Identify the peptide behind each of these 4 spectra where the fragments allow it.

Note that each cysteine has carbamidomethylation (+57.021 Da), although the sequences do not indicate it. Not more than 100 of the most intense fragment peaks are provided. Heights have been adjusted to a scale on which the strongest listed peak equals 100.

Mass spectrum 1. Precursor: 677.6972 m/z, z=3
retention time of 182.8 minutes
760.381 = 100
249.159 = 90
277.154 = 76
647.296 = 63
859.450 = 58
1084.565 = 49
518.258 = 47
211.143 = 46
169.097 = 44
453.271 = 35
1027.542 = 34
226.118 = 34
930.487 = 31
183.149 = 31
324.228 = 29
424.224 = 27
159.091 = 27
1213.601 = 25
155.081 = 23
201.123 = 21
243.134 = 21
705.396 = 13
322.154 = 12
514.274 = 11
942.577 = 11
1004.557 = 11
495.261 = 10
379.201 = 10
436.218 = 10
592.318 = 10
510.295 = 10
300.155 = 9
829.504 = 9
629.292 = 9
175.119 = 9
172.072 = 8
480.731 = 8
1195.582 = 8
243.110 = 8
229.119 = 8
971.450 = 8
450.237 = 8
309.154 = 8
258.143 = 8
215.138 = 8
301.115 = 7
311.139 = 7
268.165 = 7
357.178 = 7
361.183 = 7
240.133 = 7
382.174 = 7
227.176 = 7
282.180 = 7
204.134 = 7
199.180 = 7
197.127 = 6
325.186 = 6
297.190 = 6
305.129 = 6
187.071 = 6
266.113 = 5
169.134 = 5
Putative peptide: IYFAPLLEGPAVIENQEK [0.50]; or IYFAPLLEGPAVLENQEK [0.50]
I/L variants: identical fragment masses.
Neutral mass: 2030.070 Da
Peak annotations (best match):
518.258,y_4
647.296,y_5 +E
760.381,y_6 +I
859.450,y_7 +V
930.487,y_8 +A
1027.542,y_9 +P
514.274,y_9++
1084.565,y_10 +G
1213.601,y_11 +E
277.154,b_2 +IY
424.224,b_3 +F
495.261,b_4 +A
592.318,b_5 +P
705.396,b_6 +L
1004.557,b_9 +LEG
258.143,y_2-H2O
629.292,y_5-H2O
1195.582,y_11-H2O
249.159,a_2
155.081,internal-GP
169.097,internal-AP
183.149,internal-PL-CO
187.071,internal-EG
199.180,internal-LL-CO
211.143,internal-PL
215.138,internal-LE-CO
226.118,internal-GPA
227.176,internal-LL
243.110,internal-NQ
243.134,internal-LE
268.165,internal-PAV
282.180,internal-APL
300.155,internal-LEG
311.139,internal-YF
324.228,internal-PLL
325.186,internal-GPAV
357.178,internal-IEN
382.174,internal-YFA
453.271,internal-PLLE
510.295,internal-PLLEG

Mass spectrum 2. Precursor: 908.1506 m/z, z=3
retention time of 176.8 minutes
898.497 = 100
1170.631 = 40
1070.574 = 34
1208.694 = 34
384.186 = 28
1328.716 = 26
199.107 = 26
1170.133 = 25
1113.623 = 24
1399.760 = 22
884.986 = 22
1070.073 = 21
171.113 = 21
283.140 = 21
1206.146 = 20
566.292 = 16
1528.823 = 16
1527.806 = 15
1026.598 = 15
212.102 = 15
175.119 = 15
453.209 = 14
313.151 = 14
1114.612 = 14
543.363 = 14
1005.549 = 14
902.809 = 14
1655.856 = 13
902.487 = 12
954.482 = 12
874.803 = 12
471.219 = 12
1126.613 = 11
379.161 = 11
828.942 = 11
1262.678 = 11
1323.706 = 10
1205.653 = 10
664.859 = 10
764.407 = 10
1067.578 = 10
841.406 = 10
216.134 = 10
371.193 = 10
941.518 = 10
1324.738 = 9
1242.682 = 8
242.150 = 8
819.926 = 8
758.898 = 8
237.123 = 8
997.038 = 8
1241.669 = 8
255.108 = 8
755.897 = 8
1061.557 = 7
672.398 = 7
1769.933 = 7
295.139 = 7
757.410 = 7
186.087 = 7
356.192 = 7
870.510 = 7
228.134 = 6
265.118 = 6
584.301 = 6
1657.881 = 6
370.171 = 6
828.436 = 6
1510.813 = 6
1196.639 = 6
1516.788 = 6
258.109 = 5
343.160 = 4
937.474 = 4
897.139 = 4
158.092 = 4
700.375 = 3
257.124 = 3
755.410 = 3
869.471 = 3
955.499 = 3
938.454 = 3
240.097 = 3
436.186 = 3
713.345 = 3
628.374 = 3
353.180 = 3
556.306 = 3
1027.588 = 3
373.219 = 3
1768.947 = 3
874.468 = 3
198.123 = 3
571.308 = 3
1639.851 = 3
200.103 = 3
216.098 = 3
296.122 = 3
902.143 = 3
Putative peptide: TPNASIEQLLQQASQSKPEEAALLR [0.99]
Theoretical neutral mass: 2721.4297 Da; From protein: Penicillin-binding protein activator (PA4423, Q9HVZ2); Location: 34-58; Neutral mass: 2721.430 Da
Peak annotations:
175.119,y_1 +R
543.363,y_5
672.398,y_6 +E
898.497,y_8 +PE
1026.598,y_9 +K
1113.623,y_10 +S
1241.669,y_11 +Q
1328.716,y_12 +S
664.859,y_12++
1399.760,y_13 +A
700.375,y_13++
1527.806,y_14 +Q
764.407,y_14++
1655.856,y_15 +Q
828.436,y_15++
1768.947,y_16 +L
884.986,y_16++
941.518,y_17++ +L
1005.549,y_18++ +Q
1070.073,y_19++ +E
1126.613,y_20++ +I
1170.133,y_21++ +S
1205.653,y_22++ +A
1262.678,y_23++ +N
874.468,y_24+++ +P
199.107,b_2 +TP
313.151,b_3 +N
384.186,b_4 +A
471.219,b_5 +S
584.301,b_6 +I
713.345,b_7 +E
841.406,b_8 +Q
954.482,b_9 +L
1067.578,b_10 +L
1323.706,b_12 +QQ
158.092,y_1-NH3
755.410,y_14-H2O++
755.897,y_14-NH3++
819.926,y_15-NH3++
997.038,y_18-NH3++
1061.557,y_19-NH3++
1196.639,y_22-H2O++
295.139,b_3-H2O
296.122,b_3-NH3
453.209,b_5-H2O
566.292,b_6-H2O
937.474,b_9-NH3
171.113,a_2
356.192,a_4
556.306,a_6
902.143,precursor-H2O+++
902.487,precursor-NH3+++
186.087,internal-NA
198.123,internal-SK-H2O
200.103,internal-QA
212.102,internal-PN
216.098,internal-SQ
216.134,internal-SK
240.097,internal-EQ-H2O
242.150,internal-QL
257.124,internal-QQ
258.109,internal-EQ
283.140,internal-PNA
353.180,internal-IEQ-H2O
370.171,internal-PNAS
371.193,internal-IEQ
828.942,y_15++ isotope
1070.574,y_19++ isotope
1170.631,y_21++ isotope
1206.146,y_22++ isotope
1242.682,y_11 isotope

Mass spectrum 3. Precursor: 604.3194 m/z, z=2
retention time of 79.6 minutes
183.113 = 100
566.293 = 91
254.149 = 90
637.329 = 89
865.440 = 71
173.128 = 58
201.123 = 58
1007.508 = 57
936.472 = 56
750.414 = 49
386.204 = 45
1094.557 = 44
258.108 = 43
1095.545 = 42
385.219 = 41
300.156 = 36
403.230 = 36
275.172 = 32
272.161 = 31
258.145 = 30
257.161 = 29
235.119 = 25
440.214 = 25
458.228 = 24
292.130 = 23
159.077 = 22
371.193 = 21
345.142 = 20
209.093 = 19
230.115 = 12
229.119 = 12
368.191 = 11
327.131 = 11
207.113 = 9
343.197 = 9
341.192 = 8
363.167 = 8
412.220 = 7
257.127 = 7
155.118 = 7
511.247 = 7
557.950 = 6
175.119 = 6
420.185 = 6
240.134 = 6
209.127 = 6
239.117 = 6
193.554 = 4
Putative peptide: LSAADLAYQQK [0.99]
Theoretical neutral mass: 1206.6245 Da; From protein: Penicillin-binding protein activator (PA4423, Q9HVZ2); Location: 59-69; Neutral mass: 1206.624 Da
Peak annotations:
275.172,y_2 +QK
403.230,y_3 +Q
566.293,y_4 +Y
637.329,y_5 +A
750.414,y_6 +L
865.440,y_7 +D
936.472,y_8 +A
1007.508,y_9 +A
1094.557,y_10 +S
201.123,b_2 +LS
272.161,b_3 +A
343.197,b_4 +A
458.228,b_5 +D
257.161,y_2-H2O
258.145,y_2-NH3
385.219,y_3-H2O
386.204,y_3-NH3
183.113,b_2-H2O
254.149,b_3-H2O
440.214,b_5-H2O
173.128,a_2
159.077,internal-SA
229.119,internal-DL
230.115,internal-SAA
257.127,internal-QQ
258.108,internal-AAD
292.130,internal-YQ
300.156,internal-ADL
345.142,internal-SAAD
363.167,internal-AYQ
371.193,internal-AADL
420.185,internal-YQQ

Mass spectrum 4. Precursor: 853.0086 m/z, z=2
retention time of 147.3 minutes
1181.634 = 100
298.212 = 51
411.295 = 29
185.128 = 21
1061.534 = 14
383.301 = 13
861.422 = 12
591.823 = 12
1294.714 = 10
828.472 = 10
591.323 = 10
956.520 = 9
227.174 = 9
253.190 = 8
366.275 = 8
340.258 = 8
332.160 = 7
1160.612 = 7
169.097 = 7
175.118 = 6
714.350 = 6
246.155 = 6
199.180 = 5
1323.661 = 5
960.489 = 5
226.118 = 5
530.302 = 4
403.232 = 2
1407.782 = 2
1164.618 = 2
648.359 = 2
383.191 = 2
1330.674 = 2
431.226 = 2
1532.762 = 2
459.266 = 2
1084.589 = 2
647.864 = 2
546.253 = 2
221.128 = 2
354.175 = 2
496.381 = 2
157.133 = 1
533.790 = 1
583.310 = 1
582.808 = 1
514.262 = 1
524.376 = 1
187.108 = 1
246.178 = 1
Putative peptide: IALLLPQQGQLANVAR [0.99]
Theoretical neutral mass: 1704.0046 Da; From protein: Penicillin-binding protein activator (PA4423, Q9HVZ2); Location: 252-267; Neutral mass: 1704.003 Da
Peak annotations:
175.118,y_1 +R
246.155,y_2 +A
459.266,y_4 +NV
530.302,y_5 +A
828.472,y_8 +GQL
956.520,y_9 +Q
1084.589,y_10 +Q
1181.634,y_11 +P
591.323,y_11++
1294.714,y_12 +L
647.864,y_12++
1407.782,y_13 +L
185.128,b_2 +IA
298.212,b_3 +L
411.295,b_4 +L
524.376,b_5 +L
1164.618,y_11-NH3
582.808,y_11-NH3++
157.133,a_2
383.301,a_4
496.381,a_5
199.180,internal-LL-CO
226.118,internal-PQ
227.174,internal-LL
340.258,internal-LLL
354.175,internal-PQQ
583.310,y_11-NH3++ isotope
591.823,y_11++ isotope

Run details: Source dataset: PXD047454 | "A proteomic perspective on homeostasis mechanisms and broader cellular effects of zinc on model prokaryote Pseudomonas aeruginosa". In terms of species, the sample is from Pseudomonas aeruginosa PAO1. Protein cleavage by trypsin. Instrument for these spectra: Q Exactive.